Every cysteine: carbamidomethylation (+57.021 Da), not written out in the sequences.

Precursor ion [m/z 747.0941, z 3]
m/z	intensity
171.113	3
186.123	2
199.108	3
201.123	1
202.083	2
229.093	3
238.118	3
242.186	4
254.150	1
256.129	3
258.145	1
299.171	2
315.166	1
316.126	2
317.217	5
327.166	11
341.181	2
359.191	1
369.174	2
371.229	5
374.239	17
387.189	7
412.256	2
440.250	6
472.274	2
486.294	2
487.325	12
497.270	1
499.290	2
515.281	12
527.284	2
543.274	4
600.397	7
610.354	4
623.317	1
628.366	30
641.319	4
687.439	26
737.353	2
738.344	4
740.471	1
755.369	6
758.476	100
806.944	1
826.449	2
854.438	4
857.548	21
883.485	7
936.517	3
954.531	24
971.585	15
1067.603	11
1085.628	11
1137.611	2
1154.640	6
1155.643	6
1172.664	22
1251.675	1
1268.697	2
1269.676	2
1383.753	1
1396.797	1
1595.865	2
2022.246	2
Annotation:
y8: 758.476
b6: 628.366
y7: 687.439
b10: 954.531
y12: 1172.664
y9: 857.548
y4: 374.239
y10: 971.585
y5: 487.325
y11: 1085.628
internal-PTGA: 327.166
b11: 1067.603
internal-ETGV: 387.189
b9: 883.485
y12-NH3: 1155.643
internal-PTGAL: 440.250
b12: 1154.640
y3: 317.217
b3: 371.229
b2: 242.186
b6-H2O: 610.354
internal-VA: 171.113
b10-H2O: 936.517
internal-PT: 199.108
internal-NN: 229.093
internal-PTG: 256.129
internal-PTG-H2O: 238.118
internal-KET-H2O: 341.181
internal-SN: 202.083
internal-PTGALS: 527.284
b12-NH3: 1137.611
y10++: 486.294
b4: 472.274
internal-SNN: 316.126
internal-GVP: 254.150
internal-KE: 258.145
internal-KET: 359.191
internal-LSN: 315.166
internal-LS: 201.123
y8-H2O: 740.471
Interpretation: LKETGVPTGALSNNVASLLGGIK, 99%
Modified residues: none
Formula: C98H171N27O32
Error: +0.9 ppm
Share of listed intensity explained: 85%
Cleavages seen: 15 of 22
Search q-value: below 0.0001
Measured neutral mass: 2238.260 Da
Order not fixed by the main ion series: L1-K2, G5-V6, P7-G9, S17-L18, G21-K23

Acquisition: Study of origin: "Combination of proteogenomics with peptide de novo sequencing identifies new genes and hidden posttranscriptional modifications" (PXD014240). Material from Sordaria macrospora was analysed. The sample: strain: R19027 (wild type); genotype: wild type; genome: PRJNA391581; material: mycelium; time: 7 days; medium: BMM liquid medium; method: trypsin digestion, pH 8. Proteins were digested with trypsin.